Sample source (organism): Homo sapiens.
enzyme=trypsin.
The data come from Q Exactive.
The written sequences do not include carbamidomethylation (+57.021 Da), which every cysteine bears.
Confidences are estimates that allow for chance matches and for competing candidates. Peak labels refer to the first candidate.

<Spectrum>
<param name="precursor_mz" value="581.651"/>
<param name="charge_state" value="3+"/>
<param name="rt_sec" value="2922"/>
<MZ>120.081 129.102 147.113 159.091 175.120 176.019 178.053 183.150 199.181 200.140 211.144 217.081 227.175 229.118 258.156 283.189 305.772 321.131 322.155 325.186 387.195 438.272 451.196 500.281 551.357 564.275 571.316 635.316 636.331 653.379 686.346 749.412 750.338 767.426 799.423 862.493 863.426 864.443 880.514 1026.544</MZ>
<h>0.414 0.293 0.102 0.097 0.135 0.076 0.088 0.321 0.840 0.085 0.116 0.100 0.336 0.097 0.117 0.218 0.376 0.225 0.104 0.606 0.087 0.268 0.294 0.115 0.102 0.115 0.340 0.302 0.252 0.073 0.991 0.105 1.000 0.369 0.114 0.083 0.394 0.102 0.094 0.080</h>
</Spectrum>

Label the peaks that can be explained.
175.120 = y1 +R, 322.155 = y2 +M[+15.9949], 451.196 = y3 +E, 564.275 = y4 +L, 635.316 = y5 +A, 750.338 = y6 +D, 863.426 = y7 +I, 227.175 = b2 +LL, 653.379 = b6, 767.426 = b7 +N, 880.514 = b8 +I, 258.156 = y2-64, 387.195 = y3-64, 500.281 = y4-64, 571.316 = y5-64, 686.346 = y6-64, 799.423 = y7-64, 749.412 = b7-18, 862.493 = b8-18, 199.181 = a2, 183.150 = internal-PI-28, 211.144 = internal-PI, 217.081 = internal-SE, 229.118 = internal-ID, 325.186 = internal-PIN, 438.272 = internal-PINI, 551.357 = internal-PINII

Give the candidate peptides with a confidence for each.
LLSEPINIIDALEM[+15.9949]R [99%]

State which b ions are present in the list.
b2, b6, b7 and b8.

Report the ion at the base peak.
The peak at m/z 750.338 is y6: the last 6 residues (DALEMR), charge 1+.